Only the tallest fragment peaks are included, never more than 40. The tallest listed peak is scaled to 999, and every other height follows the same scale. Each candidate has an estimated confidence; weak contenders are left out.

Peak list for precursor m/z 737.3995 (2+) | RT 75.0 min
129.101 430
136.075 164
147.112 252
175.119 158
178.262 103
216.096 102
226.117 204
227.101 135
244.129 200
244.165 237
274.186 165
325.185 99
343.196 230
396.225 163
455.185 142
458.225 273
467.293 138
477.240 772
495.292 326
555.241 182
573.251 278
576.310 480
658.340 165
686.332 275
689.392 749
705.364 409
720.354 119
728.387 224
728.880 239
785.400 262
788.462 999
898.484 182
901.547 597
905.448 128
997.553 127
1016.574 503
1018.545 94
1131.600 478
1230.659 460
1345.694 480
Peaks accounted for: 175.119: y1 +R, 477.240: y5, 576.310: y6 +V, 689.392: y7 +L, 788.462: y8 +V, 901.547: y9 +I, 1016.574: y10 +D, 1131.600: y11 +D, 1230.659: y12 +V, 1345.694: y13 +D, 244.129: b2 +KD, 343.196: b3 +V, 458.225: b4 +D, 573.251: b5 +D, 686.332: b6 +I, 785.400: b7 +V, 898.484: b8 +L, 997.553: b9 +V, 226.117: b2-H2O, 227.101: b2-NH3, 325.185: b3-H2O, 555.241: b5-H2O, 658.340: a6, 728.387: prec-H2O^2, 728.880: prec-NH3^2
Call: KDVDDIVLVGGSTR, confident, 99%
Modifications: none
Calculated mass: 1472.7835 Da
Precursor error: +0.7 ppm
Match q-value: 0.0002

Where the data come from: Recorded for this sample: organism: Saccharomyces cerevisiae. The digestion used trypsin. Which fragmentation method? HCD.